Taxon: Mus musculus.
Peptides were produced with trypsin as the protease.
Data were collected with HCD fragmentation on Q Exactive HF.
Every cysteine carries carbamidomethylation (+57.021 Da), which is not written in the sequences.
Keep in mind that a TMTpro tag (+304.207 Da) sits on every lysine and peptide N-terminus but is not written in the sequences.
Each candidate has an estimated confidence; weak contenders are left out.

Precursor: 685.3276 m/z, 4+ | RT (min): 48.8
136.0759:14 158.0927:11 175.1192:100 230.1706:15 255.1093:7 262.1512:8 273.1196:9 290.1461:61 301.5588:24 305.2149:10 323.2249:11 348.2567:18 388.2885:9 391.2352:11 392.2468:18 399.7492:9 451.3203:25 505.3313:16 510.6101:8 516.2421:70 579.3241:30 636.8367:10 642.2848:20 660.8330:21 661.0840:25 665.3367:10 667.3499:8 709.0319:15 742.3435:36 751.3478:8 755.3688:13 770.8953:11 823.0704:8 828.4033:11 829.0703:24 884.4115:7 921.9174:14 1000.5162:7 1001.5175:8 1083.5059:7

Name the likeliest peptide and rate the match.
SLHRPFDDREAQELGS(ph)PEDR (very strong, 99%)

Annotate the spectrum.
158.0927 → y1-NH3
175.1192 → y1
273.1196 → y2-NH3
290.1461 → y2
305.2149 → cleaved tag
391.2352 → b4-NH3²⁺
392.2468 → b1
399.7492 → b4²⁺
505.3313 → b2
516.2421 → y4
579.3241 → b7²⁺
636.8367 → b8²⁺
642.2848 → y6-H3PO4
660.8330 → precursor-H3PO4⁴⁺
661.0840 → precursor-H3PO4⁴⁺ iso1
742.3435 → y13-H3PO4²⁺
755.3688 → y7-H3PO4
770.8953 → b10-NH3²⁺
884.4115 → y8-H3PO4
921.9174 → y16-H3PO4²⁺
1083.5059 → y10-H3PO4

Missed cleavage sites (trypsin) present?
The missed-cleavage count is 1, with no cut after R9.